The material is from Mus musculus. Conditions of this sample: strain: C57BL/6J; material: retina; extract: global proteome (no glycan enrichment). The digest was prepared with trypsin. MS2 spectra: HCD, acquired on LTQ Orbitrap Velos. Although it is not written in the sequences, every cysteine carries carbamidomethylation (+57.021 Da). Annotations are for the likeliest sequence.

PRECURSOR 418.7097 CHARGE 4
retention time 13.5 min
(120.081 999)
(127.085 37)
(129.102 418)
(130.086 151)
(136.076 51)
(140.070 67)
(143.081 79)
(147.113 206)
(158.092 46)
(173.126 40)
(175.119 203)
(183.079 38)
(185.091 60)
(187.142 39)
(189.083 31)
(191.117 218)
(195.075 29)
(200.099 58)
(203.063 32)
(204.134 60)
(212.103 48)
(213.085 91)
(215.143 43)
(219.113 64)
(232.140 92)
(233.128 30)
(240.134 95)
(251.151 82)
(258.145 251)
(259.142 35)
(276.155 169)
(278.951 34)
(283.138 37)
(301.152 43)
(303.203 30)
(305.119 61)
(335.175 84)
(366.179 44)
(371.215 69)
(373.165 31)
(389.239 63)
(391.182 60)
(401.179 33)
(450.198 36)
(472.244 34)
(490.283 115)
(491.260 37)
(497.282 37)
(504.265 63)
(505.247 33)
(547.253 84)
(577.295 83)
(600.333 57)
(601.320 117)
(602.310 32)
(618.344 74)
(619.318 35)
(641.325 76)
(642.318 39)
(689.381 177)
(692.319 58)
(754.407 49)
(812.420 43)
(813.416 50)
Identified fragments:
- 147.113: y1
- 276.155: y2
- 391.182: y3
- 504.265: y4
- 641.325: y5
- 754.407: y6
- 143.081: b2
- 129.102: y1-H2O
- 130.086: y1-NH3
- 258.145: y2-H2O
- 283.138: internal AQT-H2O
- 301.152: internal AQT
- 366.179: internal HLD
Leading candidate: AAQTSDSEKIHLDEK (0.99)
Modified residues: none
Molecular formula: C69H114N20O28
Error: -0.9 ppm
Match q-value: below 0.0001
Source protein: Transaldolase (Taldo1, Q93092)
Protein's organism: Mus musculus
Observed mass: 1670.810 Da
Residues the ladder does not order: Q3-K9